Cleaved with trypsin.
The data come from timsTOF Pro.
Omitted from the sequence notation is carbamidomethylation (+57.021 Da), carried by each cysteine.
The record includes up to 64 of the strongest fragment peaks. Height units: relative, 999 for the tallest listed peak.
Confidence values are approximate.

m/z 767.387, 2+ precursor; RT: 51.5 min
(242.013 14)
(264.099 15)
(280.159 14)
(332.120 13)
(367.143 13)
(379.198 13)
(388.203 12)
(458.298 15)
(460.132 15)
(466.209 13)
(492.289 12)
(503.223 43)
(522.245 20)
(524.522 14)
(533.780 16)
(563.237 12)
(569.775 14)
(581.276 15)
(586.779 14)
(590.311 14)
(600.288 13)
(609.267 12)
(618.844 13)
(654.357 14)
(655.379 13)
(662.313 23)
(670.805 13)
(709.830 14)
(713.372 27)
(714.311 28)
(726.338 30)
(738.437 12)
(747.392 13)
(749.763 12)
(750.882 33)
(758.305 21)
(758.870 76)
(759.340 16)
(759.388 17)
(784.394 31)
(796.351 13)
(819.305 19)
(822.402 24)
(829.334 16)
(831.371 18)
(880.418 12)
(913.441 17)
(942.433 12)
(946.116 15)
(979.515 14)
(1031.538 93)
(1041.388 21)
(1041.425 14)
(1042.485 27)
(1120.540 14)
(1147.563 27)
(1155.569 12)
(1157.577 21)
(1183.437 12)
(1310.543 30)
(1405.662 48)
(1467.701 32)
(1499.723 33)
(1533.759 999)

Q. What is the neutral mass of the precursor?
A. The value is 1532.759 Da, the product of (m/z − 1.00728) and 2.

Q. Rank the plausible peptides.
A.
1. KQMDPLAEELMTK	secure, 99%

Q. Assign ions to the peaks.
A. 379.198 -> y3, 492.289 -> y4, 1031.538 -> y9, 1405.662 -> y12, 388.203 -> b3, 503.223 -> b4, 600.288 -> b5, 713.372 -> b6, 784.394 -> b7, 913.441 -> b8, 1042.485 -> b9, 1155.569 -> b10, 569.775 -> b10-NH3 2+, 758.870 -> p-NH3 2+, 1533.759 -> p

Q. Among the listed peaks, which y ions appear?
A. y3, y4, y9 and y12.

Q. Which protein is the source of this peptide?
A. Apolipoprotein A-I-like (LOC113059710, A0A6P6LHG7, Carassius auratus), residues 83 to 95; it is shared, with other genes numbering 14.

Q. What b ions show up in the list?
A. b3, b4, b5, b6, b7, b8, b9 and b10.

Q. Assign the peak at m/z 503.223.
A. The ion b4 accounts for m/z 503.223: the first 4 residues (KQMD), charge 1+.